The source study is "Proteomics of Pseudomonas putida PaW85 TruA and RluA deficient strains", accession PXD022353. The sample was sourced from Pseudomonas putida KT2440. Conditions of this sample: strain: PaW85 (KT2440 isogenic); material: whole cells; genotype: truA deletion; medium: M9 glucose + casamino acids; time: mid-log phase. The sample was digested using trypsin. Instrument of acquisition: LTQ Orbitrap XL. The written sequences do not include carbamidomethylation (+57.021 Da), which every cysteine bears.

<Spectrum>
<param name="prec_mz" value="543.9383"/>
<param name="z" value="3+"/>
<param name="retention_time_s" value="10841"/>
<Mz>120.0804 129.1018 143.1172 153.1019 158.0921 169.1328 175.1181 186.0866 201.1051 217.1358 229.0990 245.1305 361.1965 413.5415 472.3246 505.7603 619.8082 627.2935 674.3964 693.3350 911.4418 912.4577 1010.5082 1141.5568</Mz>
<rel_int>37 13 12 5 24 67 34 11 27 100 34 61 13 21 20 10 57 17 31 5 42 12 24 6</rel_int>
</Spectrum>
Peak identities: 120.0804 is immonium F, 158.0921 is y1-17, 175.1181 is y1, 186.0866 is int. GQ, 201.1051 is int. PM-28, 217.1358 is a2, 229.0990 is int. PM, 245.1305 is b2, 361.1965 is y2, 413.5415 is y10(3+), 505.7603 is y8(2+), 619.8082 is y10(2+), 627.2935 is y4, 693.3350 is y11(2+), 911.4418 is y7, 1010.5082 is y8, 1141.5568 is y9
Putative peptide: IMFPMVGQVHEWR
Assignment confidence: confident
Molecular formula: C75H112N20O17S2
Mass error: -1.5 ppm
Explained intensity: 77%
Protein match: phosphoenolpyruvate--protein phosphotransferase (fruB, Q88PQ5)
Position in protein: 776-788
Species: Pseudomonas putida